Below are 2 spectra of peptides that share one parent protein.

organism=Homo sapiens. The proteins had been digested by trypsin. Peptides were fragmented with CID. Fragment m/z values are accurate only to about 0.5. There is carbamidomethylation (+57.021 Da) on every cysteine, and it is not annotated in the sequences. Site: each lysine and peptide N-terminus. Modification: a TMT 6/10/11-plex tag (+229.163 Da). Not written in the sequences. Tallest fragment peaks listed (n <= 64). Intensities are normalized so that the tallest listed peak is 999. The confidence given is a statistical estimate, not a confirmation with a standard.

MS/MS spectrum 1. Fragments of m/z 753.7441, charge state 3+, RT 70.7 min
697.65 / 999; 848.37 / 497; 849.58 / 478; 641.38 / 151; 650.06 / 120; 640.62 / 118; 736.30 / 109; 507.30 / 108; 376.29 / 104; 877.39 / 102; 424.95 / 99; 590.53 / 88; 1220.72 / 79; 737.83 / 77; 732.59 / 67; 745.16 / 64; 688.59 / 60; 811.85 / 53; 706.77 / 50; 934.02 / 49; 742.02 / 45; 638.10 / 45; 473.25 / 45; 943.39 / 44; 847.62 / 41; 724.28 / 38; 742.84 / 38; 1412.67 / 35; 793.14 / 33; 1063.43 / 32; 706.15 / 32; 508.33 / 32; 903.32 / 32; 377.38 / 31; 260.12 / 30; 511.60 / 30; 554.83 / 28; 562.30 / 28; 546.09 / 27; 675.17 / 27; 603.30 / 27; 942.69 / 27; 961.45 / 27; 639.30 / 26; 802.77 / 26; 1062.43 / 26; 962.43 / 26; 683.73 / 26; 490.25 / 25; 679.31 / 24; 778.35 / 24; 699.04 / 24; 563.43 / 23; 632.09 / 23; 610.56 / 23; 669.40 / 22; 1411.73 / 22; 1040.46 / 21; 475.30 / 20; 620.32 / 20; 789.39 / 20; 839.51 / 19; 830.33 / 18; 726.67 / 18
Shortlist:
#1 ATAFGTSSSSATLPLMMK - confident, 99%
Fragment matches: [(376.29, "y1"), (377.38, "y1 iso1"), (424.95, "y5^2+"), (473.25, "b3"), (490.25, "y2-NH3"), (507.30, "y2"), (508.33, "y2 iso1"), (554.83, "b10-H2O^2+"), (590.53, "b11-H2O^2+"), (640.62, "b12-H2O^2+"), (650.06, "b12^2+"), (697.65, "y11^2+ or b13-H2O^2+"), (778.35, "b6"), (848.37, "y5"), (877.39, "b16^2+"), (1220.72, "y9"), (1411.73, "b13")]

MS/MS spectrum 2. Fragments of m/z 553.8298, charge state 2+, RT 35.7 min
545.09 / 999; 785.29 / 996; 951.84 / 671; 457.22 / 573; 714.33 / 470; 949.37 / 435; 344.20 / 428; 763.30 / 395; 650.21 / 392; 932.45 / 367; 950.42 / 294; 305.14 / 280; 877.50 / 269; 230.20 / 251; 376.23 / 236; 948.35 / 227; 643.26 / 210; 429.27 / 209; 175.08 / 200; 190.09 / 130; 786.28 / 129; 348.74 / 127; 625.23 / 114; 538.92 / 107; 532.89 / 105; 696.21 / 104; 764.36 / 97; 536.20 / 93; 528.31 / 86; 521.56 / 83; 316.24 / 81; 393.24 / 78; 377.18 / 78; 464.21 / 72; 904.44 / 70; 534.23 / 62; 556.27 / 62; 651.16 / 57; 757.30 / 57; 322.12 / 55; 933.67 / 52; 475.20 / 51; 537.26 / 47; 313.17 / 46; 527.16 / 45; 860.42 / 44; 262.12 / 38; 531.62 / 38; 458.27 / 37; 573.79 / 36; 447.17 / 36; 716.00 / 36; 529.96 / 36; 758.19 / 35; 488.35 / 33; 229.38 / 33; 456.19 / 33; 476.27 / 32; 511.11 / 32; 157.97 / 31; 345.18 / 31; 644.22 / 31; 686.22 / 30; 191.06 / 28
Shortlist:
#1 NLVSAAFR - confident, 99%
Fragment matches: [(157.97, "y1-NH3"), (175.08, "y1"), (305.14, "y2-NH3"), (316.24, "a1"), (322.12, "y2"), (344.20, "b1"), (376.23, "y3-NH3"), (377.18, "y3-NH3 iso1"), (393.24, "y3"), (429.27, "a2"), (447.17, "y4-NH3"), (457.22, "b2"), (458.27, "b2 iso1"), (464.21, "y4"), (528.31, "a3"), (534.23, "y5-NH3"), (545.09, "precursor-H2O^2+"), (556.27, "b3"), (625.23, "b4-H2O"), (643.26, "b4"), (644.22, "b4 iso1"), (650.21, "y6"), (651.16, "y6 iso1"), (696.21, "b5-H2O"), (714.33, "b5"), (763.30, "y7"), (764.36, "y7 iso1"), (785.29, "b6"), (786.28, "b6 iso1"), (904.44, "a7"), (932.45, "b7")]

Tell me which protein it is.
Neutral amino acid transporter B(0) (SLC1A5, Q15758).

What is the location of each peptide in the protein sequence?
NLVSAAFR (195-202), ATAFGTSSSSATLPLMMK (345-362).

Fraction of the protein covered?
26 of 541 residues; coverage 5%.